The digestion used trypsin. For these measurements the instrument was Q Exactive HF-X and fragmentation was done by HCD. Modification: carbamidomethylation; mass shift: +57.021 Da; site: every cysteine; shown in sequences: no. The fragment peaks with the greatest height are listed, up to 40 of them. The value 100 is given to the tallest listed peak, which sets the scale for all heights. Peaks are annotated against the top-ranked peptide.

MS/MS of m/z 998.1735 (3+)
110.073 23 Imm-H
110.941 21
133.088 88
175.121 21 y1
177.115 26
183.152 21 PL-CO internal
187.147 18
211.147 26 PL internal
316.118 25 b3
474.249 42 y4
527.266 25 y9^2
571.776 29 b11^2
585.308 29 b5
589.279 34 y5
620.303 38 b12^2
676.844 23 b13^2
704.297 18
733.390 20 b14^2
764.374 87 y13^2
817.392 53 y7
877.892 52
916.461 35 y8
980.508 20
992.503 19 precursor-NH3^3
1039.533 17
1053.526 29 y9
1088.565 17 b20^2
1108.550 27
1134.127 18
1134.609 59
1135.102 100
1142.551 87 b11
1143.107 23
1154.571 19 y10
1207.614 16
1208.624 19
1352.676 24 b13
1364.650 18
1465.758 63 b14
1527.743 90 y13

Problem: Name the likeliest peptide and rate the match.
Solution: DAEIRPGSMGQPLLPEFTHVIDDNGQR (firm, 99%)

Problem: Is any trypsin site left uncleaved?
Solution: No.